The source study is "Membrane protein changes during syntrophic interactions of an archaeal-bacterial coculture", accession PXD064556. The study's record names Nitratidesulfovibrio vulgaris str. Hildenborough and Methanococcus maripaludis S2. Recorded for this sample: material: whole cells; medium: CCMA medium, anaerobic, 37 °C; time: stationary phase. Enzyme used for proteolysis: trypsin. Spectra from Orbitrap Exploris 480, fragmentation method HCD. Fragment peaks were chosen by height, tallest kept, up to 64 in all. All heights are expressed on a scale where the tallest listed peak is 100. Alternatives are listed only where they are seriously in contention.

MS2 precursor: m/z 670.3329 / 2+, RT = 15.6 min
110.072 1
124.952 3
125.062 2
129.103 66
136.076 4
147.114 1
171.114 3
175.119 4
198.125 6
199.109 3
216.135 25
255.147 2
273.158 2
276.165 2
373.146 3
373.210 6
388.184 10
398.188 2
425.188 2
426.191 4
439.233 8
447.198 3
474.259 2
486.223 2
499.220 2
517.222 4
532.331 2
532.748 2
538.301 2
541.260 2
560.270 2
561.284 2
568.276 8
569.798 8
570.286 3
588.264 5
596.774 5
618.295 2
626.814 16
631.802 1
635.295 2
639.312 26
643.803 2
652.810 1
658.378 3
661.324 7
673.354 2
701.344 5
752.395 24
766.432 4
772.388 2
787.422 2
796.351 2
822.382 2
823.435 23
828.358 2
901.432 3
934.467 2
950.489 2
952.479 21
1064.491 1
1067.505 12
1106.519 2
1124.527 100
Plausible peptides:
1. SKGDEALAEYTR: very strong
Formula: C56H90N16O22 | Calculated mass: 1338.6416 Da | Precursor error: +7.2 ppm | Explained intensity: 70% | Cleavages seen: 11 of 11 | From protein: Histidinol dehydrogenase (hisD, P62457) | Position in protein: 44-55 | Protein's organism: Nitratidesulfovibrio vulgaris | Order taken from the database: none
Peak annotations:
110.072 1 ?
124.952 3 ?
125.062 2 ?
129.103 66 ?
136.076 4 imm. Y
147.114 1 ?
171.114 3 ?
175.119 4 y1
198.125 6 b2-H2O
199.109 3 b2-NH3
216.135 25 b2
255.147 2 b3-H2O
273.158 2 b3
276.165 2 y2
373.146 3 ?
373.210 6 ?
388.184 10 b4
398.188 2 ?
425.188 2 ?
426.191 4 ?
439.233 8 y3
447.198 3 ?
474.259 2 ?
486.223 2 ?
499.220 2 b5-H2O
517.222 4 b5
532.331 2 ?
532.748 2 b10++
538.301 2 ?
541.260 2 ?
560.270 2 a6
561.284 2 ?
568.276 8 y4
569.798 8 ?
570.286 3 ?
588.264 5 b6
596.774 5 ?
618.295 2 y11-NH3++
626.814 16 y11++
631.802 1 ?
635.295 2 ?
639.312 26 y5
643.803 2 ?
652.810 1 ?
658.378 3 ?
661.324 7 precursor-H2O++
673.354 2 a7
701.344 5 b7
752.395 24 y6
766.432 4 ?
772.388 2 b8
787.422 2 ?
796.351 2 ?
822.382 2 ?
823.435 23 y7
828.358 2 ?
901.432 3 b9
934.467 2 y8-H2O
950.489 2 ?
952.479 21 y8
1064.491 1 b10
1067.505 12 y9
1106.519 2 y10-H2O
1124.527 100 y10